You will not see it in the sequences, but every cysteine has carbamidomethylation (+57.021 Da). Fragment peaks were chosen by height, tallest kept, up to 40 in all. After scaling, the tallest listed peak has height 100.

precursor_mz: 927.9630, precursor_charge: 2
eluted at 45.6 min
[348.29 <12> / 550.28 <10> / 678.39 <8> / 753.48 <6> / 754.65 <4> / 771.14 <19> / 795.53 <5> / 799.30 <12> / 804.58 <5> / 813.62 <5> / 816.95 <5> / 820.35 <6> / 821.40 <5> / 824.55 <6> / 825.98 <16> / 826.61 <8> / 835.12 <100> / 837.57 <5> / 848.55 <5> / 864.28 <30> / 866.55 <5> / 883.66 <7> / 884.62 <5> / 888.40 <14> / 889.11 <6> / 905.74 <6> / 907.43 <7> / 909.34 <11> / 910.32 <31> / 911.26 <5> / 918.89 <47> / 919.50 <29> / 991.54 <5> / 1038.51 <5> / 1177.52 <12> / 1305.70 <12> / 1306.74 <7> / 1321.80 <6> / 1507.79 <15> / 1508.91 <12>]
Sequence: ADGTRLEYTGIKSDGSGK [90%]
Mass error: -0.3 ppm
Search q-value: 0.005
Protein match: Outer surface protein A (ospA, P0CL66)
Protein's organism: Borreliella burgdorferi
Precursor neutral mass: 1853.911 Da
Labelled peaks:
  348.29 y4
  550.28 y6 +SD
  678.39 y7 +K
  848.55 y9 +GI
  835.12 y16^2
  1177.52 b11
  1305.70 b12 +K
  1507.79 b14 +SD
  825.98 y16-H2O^2
  883.66 y17-H2O^2
  888.40 b8-H2O
  918.89 parent-H2O^2
  1306.74 b12 13C
  1508.91 b14 13C

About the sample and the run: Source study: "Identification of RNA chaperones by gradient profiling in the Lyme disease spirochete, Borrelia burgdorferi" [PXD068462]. The sample under study is from Borreliella burgdorferi. Conditions of this sample: run type: fraction series; strain: B31-5A4; material: cell lysate; medium: BSK-II medium; extract: glycerol gradient 10-40% fraction; fraction: fraction 4. Digestion protease: trypsin. Instrument and fragmentation method: LTQ Orbitrap Velos, CID. Low-resolution MS/MS; allow 0.5 m/z on fragment masses.